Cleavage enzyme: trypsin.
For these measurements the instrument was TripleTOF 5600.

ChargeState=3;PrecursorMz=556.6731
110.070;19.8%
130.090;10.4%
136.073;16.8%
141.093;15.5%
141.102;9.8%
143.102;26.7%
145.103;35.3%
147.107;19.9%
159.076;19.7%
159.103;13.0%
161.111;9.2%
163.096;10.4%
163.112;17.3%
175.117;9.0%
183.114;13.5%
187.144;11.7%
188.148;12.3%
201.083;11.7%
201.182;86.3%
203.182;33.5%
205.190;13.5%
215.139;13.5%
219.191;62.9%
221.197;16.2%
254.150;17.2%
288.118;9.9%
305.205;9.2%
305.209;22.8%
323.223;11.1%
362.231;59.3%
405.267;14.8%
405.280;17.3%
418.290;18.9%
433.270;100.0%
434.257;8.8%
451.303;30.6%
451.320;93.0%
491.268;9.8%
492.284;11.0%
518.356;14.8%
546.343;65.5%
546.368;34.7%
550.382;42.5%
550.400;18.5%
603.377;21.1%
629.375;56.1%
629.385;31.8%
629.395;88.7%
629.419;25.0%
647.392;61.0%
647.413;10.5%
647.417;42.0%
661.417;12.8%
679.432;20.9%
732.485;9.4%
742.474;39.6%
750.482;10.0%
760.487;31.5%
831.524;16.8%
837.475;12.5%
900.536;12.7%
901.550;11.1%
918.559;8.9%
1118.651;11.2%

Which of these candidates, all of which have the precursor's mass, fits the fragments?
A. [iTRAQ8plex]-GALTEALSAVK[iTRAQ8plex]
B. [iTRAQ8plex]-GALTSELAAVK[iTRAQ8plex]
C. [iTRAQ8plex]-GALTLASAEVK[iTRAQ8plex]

It is C, [iTRAQ8plex]-GALTLASAEVK[iTRAQ8plex]. Matched ions (b and y): 6 for A, 6 for B and 10 for C.

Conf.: almost certain, 99%
What each peak is: int(SAE) 288.118 | b1 362.231 | a2 405.280 | b2 433.270 | y1 451.320 | a3 518.356 | y2 550.382 | b4-H2O 629.395 | b4 647.413 | y3-H2O 661.417 | y3 679.432 | b5-H2O 742.474 | b5 760.487 | b6 831.524 | b7-H2O 900.536 | b7 918.559 | b9 1118.651